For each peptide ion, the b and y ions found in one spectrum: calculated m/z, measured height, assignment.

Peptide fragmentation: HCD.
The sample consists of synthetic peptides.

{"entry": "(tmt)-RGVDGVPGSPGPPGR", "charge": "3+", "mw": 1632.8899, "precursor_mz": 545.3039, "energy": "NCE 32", "msms": [[175.119,4,"y1+"],[213.627,12,"y4++"],[290.664,43,"y6++"],[329.193,100,"y3+"],[334.180,8,"y7++"],[357.708,33,"b5++"],[386.271,1,"b1+"],[407.243,60,"b6++"],[411.217,62,"y9++"],[426.246,17,"y4+"],[455.769,12,"b7++"],[483.267,21,"y5+"],[484.280,21,"b8++"],[527.796,41,"b9++"],[576.322,2,"b10++"],[580.320,76,"y6+"],[604.833,18,"b11++"],[657.388,10,"b4+"],[667.352,13,"y7+"],[714.410,14,"b5+"],[724.374,31,"y8+"],[730.396,3,"b14++"],[813.478,54,"b6+"],[821.426,70,"y9+"],[920.495,2,"y10+"],[967.552,4,"b8+"],[977.516,33,"y11+"],[1054.584,9,"b9+"],[1208.658,1,"b11+"]]}

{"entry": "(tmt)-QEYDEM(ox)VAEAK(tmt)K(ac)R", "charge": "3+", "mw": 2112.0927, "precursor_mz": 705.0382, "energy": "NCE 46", "msms": [[175.119,58,"y1+"],[345.224,13,"y2+"],[351.745,3,"y3++"],[358.229,66,"b1+"],[387.263,20,"y4++"],[451.785,2,"y5++"],[487.271,81,"b2+"],[536.837,8,"y7++"],[650.335,26,"b3+"],[702.482,4,"y3+"],[765.362,100,"b4+"],[773.519,17,"y4+"],[894.404,50,"b5+"],[902.562,6,"y5+"],[973.599,18,"y6+"],[1072.668,7,"y7+"]]}

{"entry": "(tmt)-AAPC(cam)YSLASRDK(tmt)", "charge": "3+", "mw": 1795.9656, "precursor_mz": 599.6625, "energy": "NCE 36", "msms": [[301.207,39,"b1+"],[324.206,2,"y3++"],[367.722,5,"y4++"],[372.244,59,"b2+"],[376.276,51,"y1+"],[403.240,5,"y5++"],[459.782,4,"y6++"],[469.297,2,"b3+"],[491.303,26,"y2+"],[503.298,4,"y7++"],[584.830,8,"y8++"],[629.328,36,"b4+"],[647.404,1,"y3+"],[653.842,6,"b10++"],[664.845,5,"y9++"],[711.356,23,"b11++"],[713.372,100,"y10++"],[734.436,4,"y4+"],[748.890,51,"y11++"],[792.391,12,"b5+"],[805.473,7,"y5+"],[879.423,25,"b6+"],[918.557,4,"y6+"],[992.507,7,"b7+"],[1005.589,7,"y7+"],[1063.544,5,"b8+"],[1150.576,2,"b9+"],[1168.652,5,"y8+"],[1328.683,3,"y9+"],[1425.736,5,"y10+"]]}

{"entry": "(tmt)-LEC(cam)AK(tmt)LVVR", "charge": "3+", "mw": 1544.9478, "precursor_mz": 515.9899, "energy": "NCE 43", "msms": [[175.119,97,"y1+"],[274.187,9,"y2+"],[343.254,19,"b1+"],[373.256,8,"y3+"],[422.303,3,"y5++"],[457.821,3,"y6++"],[472.297,22,"b2+"],[486.340,8,"y4+"],[530.815,100,"b5++"],[537.836,15,"y7++"],[587.357,56,"b6++"],[602.358,17,"y8++"],[632.328,15,"b3+"],[636.891,23,"b7++"],[703.365,9,"b4+"],[914.635,2,"y6+"],[1074.666,2,"y7+"],[1203.708,2,"y8+"]]}

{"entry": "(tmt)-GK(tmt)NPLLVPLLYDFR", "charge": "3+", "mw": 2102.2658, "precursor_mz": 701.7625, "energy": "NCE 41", "msms": [[175.119,17,"y1+"],[287.192,2,"b1+"],[322.187,98,"y2+"],[322.728,5,"b2++"],[379.750,56,"b3++"],[428.276,29,"b4++"],[437.214,3,"y3+"],[484.818,100,"b5++"],[541.360,65,"b6++"],[590.895,29,"b7++"],[600.278,4,"y4+"],[644.450,3,"b2+"],[695.963,4,"b9++"],[713.362,9,"y5+"],[758.492,11,"b3+"],[826.446,6,"y6+"],[855.545,3,"b4+"],[923.499,47,"y7+"],[968.629,9,"b5+"],[1022.567,12,"y8+"],[1081.713,8,"b6+"],[1135.651,12,"y9+"],[1180.782,3,"b7+"],[1248.735,2,"y10+"],[1345.788,7,"y11+"],[1459.831,1,"y12+"]]}

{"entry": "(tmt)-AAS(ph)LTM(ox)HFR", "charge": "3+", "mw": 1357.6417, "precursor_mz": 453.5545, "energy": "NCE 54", "msms": [[175.119,60,"y1+"],[230.127,20,"y3++"],[301.207,100,"b1+"],[322.187,46,"y2+"],[372.244,44,"b2+"],[459.246,18,"y3+"]]}

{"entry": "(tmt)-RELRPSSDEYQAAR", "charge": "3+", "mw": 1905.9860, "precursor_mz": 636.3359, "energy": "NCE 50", "msms": [[175.119,100,"y1+"],[193.639,7,"b1++"],[246.156,9,"y2+"],[258.161,6,"b2++"],[317.193,11,"y3+"],[386.271,14,"b1+"],[392.753,3,"b4++"],[445.252,9,"y4+"],[484.796,3,"b6++"],[515.314,8,"b2+"],[528.312,6,"b7++"],[585.825,46,"b8++"],[608.315,22,"y5+"],[628.398,9,"b3+"],[640.305,2,"y11++"],[650.346,14,"b9++"],[696.847,5,"y12++"],[731.878,6,"b10++"],[737.358,27,"y6+"],[795.907,2,"b11++"],[852.385,5,"y7+"],[866.944,3,"b13++"],[939.417,8,"y8+"],[1026.449,12,"y9+"],[1123.501,19,"y10+"]]}

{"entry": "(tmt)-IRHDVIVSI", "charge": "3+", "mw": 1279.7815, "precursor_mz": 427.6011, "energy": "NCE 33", "msms": [[110.071,5,"imm(H)"],[132.102,27,"y1+"],[219.134,27,"y2+"],[318.202,1,"y3+"],[318.711,1,"b3++"],[376.224,85,"b4++"],[425.758,72,"b5++"],[482.301,100,"b6++"],[499.355,1,"b2+"],[531.835,38,"b7++"],[575.351,14,"b8++"],[751.441,4,"b4+"],[850.510,9,"b5+"],[963.594,9,"b6+"]]}

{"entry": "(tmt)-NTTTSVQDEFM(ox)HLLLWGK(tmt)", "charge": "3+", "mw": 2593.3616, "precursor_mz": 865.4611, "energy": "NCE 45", "msms": [[344.213,30,"b1+"],[376.276,100,"y1+"],[433.297,100,"y2+"],[445.261,28,"b2+"],[546.308,33,"b3+"],[619.377,86,"y3+"],[647.356,55,"b4+"],[732.461,33,"y4+"],[734.388,88,"b5+"],[833.457,49,"b6+"],[845.545,27,"y5+"],[958.629,8,"y6+"],[961.515,21,"b7+"],[1076.542,46,"b8+"],[1205.585,33,"b9+"],[1352.653,8,"b10+"]]}

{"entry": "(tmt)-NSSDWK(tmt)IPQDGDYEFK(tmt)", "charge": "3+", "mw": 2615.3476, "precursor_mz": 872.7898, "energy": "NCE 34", "msms": [[344.213,17,"b1+"],[376.276,37,"y1+"],[431.245,7,"b2+"],[518.277,5,"b3+"],[523.344,33,"y2+"],[588.824,100,"b6++"],[633.304,79,"b4+"],[645.366,97,"b7++"],[652.387,11,"y3+"],[664.322,17,"y9++"],[693.893,3,"b8++"],[757.922,9,"b9++"],[815.450,88,"y4+"],[819.383,7,"b5+"],[901.460,15,"b12++"],[930.477,4,"y5+"],[987.498,39,"y6+"],[992.533,14,"y12++"],[1102.525,11,"y7+"],[1176.641,9,"b6+"],[1289.725,8,"b7+"],[1327.637,30,"y9+"]]}

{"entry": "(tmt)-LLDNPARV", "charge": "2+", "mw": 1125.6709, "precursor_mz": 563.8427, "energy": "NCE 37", "msms": [[274.187,3,"y2+"],[343.254,27,"b1+"],[442.277,10,"y4+"],[456.338,10,"b2+"],[505.303,23,"b7++"],[556.320,93,"y5+"],[571.365,100,"b3+"],[671.347,10,"y6+"],[685.408,70,"b4+"],[784.431,20,"y7+"],[853.498,13,"b6+"]]}

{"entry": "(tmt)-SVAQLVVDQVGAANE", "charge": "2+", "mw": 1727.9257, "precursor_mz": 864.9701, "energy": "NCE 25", "msms": [[148.060,4,"y1+"],[262.103,44,"y2+"],[333.140,25,"y3+"],[404.178,9,"y4+"],[416.271,5,"b2+"],[461.199,36,"y5+"],[487.308,7,"b3+"],[560.267,19,"y6+"],[615.366,16,"b4+"],[688.326,3,"y7+"],[728.450,34,"b5+"],[803.353,7,"y8+"],[827.519,100,"b6+"],[902.421,4,"y9+"],[926.587,69,"b7+"],[1041.614,26,"b8+"],[1169.673,31,"b9+"],[1268.741,46,"b10+"],[1325.763,12,"b11+"],[1396.800,11,"b12+"],[1467.837,8,"b13+"]]}